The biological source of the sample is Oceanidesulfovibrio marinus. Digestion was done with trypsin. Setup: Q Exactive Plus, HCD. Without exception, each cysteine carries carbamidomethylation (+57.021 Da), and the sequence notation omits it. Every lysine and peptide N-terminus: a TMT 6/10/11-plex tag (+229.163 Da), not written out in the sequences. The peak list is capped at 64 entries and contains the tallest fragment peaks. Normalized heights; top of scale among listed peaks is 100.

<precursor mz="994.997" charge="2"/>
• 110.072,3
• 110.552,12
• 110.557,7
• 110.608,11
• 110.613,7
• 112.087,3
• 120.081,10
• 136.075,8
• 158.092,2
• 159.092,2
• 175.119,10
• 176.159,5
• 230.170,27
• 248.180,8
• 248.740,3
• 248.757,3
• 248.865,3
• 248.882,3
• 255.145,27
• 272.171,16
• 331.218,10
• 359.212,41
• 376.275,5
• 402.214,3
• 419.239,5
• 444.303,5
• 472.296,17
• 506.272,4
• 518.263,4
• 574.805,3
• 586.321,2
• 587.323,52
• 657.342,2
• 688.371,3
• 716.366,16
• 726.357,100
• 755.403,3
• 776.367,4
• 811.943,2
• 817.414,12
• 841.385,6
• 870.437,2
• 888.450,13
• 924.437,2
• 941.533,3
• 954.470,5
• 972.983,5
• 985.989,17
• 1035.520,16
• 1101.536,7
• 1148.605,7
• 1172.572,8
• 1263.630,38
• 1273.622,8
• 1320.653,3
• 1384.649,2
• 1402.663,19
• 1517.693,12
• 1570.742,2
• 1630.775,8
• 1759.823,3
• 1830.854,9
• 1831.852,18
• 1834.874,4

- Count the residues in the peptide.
  The peptide has 15 residues.

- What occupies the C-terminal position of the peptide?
  Arginine, written R.

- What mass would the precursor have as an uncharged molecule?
  Neutral mass = 2 × (m/z − 1.00728) = 1987.979 Da.

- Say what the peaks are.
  [(175.119, "y1"), (272.171, "y2"), (419.239, "y3"), (506.272, "y4"), (726.357, "y6"), (841.385, "y7"), (954.470, "y8"), (1101.536, "y9"), (1172.572, "y10"), (1273.622, "y11"), (1402.663, "y12"), (1517.693, "y13"), (1630.775, "y14"), (359.212, "b1"), (472.296, "b2"), (587.323, "b3"), (716.366, "b4"), (817.414, "b5"), (888.450, "b6"), (1035.520, "b7"), (1148.605, "b8"), (1263.630, "b9"), (1320.653, "b10"), (1570.742, "b12"), (158.092, "y1-NH3"), (255.145, "y2-NH3"), (402.214, "y3-NH3"), (1384.649, "y12-H2O"), (870.437, "b6-H2O"), (331.218, "a1"), (444.303, "a2"), (688.371, "a4"), (985.989, "precursor-H2O²⁺"), (112.087, "Imm-R-NH3"), (120.081, "Imm-F"), (136.075, "Imm-Y"), (230.170, "whole tag")]

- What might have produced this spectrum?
  EIDETAFIDGYSFPR
How sure: 99%

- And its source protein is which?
  Carbohydrate ABC transporter permease (DQK91_16820, A0A6P1ZD06), residues 161 to 175.

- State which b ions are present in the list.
  b1, b2, b3, b4, b5, b6, b7, b8, b9, b10 and b12.